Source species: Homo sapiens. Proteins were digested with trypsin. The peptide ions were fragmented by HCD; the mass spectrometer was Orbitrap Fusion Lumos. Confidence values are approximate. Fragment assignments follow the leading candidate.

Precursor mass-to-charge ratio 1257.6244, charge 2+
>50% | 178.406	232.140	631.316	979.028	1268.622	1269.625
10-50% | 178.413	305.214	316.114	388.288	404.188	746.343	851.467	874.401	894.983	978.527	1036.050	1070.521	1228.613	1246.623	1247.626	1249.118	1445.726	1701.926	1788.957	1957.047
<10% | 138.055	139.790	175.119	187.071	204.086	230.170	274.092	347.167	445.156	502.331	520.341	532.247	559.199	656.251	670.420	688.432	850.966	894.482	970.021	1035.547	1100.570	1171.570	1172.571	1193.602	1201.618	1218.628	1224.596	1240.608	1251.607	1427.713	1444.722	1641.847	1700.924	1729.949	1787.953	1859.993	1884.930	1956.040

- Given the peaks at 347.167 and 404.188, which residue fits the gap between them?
  The separation is 57.021, consistent with glycine (G) at residue mass 57.021.

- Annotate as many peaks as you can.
    175.12 y1 +R
  232.14 y2 +G
  347.17 y3 +D
  404.19 y4 +G
  532.25 y5 +Q
  631.32 y6 +V
  746.34 y7 +D
  874.40 y8 +Q
  1070.52 y10 +PV
  1171.57 y11 +T
  1268.62 y12 +P
  1700.92 y13 +K(+304.21)
  850.97 y13++
  1787.95 y14 +S
  894.48 y14++
  1956.04 y16 +PA
  978.53 y16++
  1035.55 y17++ +N
  187.07 b2 +(+42.01)-SG
  316.11 b3 +E
  445.16 b4 +E
  559.20 b5 +N
  656.25 b6 +P
  1246.62 b9 +ASK(+304.21)
  1444.72 b11 +PT
  970.02 y16-NH3++
  1228.61 b9-H2O
  1218.63 a9
  1249.12 precursor-NH3++
  502.33 internal SK(+304.21)-H2O
  520.34 internal SK(+304.21)
  688.43 internal PASK(+304.21)
  305.21 intact tag
  851.47 y13++ isotope
  894.98 y14++ isotope
  1172.57 y11 isotope
  1247.63 b9 isotope
  1269.63 y12 isotope
  1445.73 b11 isotope
  1701.93 y13 isotope
  1788.96 y14 isotope

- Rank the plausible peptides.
  #1 (+42.01)-SGEENPASK(+304.21)PTPVQDVQGDGR 0.99